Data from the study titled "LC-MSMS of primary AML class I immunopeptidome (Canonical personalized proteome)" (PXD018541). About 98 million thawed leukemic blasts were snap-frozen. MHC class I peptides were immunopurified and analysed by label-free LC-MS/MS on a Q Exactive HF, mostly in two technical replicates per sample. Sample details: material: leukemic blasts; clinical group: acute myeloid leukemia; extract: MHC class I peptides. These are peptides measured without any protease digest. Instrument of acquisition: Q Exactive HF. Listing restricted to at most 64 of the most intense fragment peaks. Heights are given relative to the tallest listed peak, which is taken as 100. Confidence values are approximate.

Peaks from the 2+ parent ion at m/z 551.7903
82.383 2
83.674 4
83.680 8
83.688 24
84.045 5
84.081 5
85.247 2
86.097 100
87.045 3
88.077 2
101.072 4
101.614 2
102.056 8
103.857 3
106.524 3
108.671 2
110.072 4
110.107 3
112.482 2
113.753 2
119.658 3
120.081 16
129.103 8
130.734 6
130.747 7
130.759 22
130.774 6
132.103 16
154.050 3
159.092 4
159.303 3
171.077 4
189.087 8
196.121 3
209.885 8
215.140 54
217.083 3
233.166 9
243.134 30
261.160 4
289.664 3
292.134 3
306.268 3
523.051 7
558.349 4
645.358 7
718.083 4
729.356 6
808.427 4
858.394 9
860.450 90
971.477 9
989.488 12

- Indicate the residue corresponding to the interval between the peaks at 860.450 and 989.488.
  Observed 129.038, residue mass 129.043, matched to glutamate (E).

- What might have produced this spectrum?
  LESQDRELL
Conf.: 0.99

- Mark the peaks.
  84.045 immonium E-H2O, 86.097 immonium L/I, 101.072 immonium Q, 102.056 immonium E, 132.103 y1, 189.087 int ES-CO, 215.140 a2, 217.083 int ES, 243.134 b2, 645.358 y5, 729.356 b6, 858.394 b7, 860.450 y7, 971.477 b8, 989.488 y8

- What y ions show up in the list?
  y1, y5, y7 and y8.

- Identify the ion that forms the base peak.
  Peak at m/z 86.097, assigned immonium L/I: the immonium ion of leucine or isoleucine.

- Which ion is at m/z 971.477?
  The peak at m/z 971.477 is assigned to b8, which represents the first 8 residues (LESQDREL), charge 1+.

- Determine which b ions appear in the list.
  b2, b6, b7 and b8.